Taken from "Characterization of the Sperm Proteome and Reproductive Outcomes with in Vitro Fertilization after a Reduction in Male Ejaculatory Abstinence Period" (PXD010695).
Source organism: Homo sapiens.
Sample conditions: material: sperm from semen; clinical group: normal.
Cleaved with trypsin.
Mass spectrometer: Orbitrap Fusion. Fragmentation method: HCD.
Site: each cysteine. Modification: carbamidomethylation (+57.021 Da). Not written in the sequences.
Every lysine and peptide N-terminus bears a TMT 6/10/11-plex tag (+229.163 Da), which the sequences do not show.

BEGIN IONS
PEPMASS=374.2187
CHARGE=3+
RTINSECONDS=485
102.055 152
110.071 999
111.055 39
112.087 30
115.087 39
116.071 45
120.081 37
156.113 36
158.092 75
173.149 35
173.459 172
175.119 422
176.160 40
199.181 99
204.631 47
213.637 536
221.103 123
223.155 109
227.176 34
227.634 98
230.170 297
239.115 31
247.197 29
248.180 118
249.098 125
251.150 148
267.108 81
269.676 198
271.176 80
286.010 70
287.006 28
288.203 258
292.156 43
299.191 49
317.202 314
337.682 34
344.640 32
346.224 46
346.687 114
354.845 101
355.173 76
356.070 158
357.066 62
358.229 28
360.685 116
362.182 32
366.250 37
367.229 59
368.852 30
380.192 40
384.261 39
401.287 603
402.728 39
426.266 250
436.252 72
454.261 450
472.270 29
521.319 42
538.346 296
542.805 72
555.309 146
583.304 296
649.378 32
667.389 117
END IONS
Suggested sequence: SHEHLIR
Reliability: very high
Alternative assignments: none close
Modified residues: only the fixed ones
Elemental formula: C46[13C]4H82N15[15N]O13
Calculated mass: 1119.6352 Da
Cleavages seen: 6 of 6
Protein: O-phosphoseryl-tRNA(Sec) selenium transferase (SEPSECS, Q9HD40)
Observed mass: 1119.634 Da
Order taken from the database: none
Peak assignments: 110.071: imm. H; 401.287: y3; 454.261: b2; 175.119: y1; 317.202: b1; 230.170: intact tag; 538.346: y4; 583.304: b3; 288.203: y2; 426.266: a2; 269.676: y4²⁺; 102.055: imm. E; 251.150: int(HL); 555.309: a3; 249.098: int(HE-H2O); 667.389: y5; 360.685: b4²⁺; 223.155: int(HL-CO); 199.181: int(LI-CO); 227.634: b2²⁺; 267.108: int(HE); 271.176: y2-NH3; 158.092: y1-NH3; 436.252: b2-H2O; 292.156: b3²⁺; 521.319: y4-NH3; 380.192: int(EHL); 402.728: y6²⁺; 384.261: y3-NH3; 227.176: int(LI); 362.182: int(EHL-H2O); 649.378: y5-H2O; 239.115: int(HE-CO); 112.087: imm. R-NH3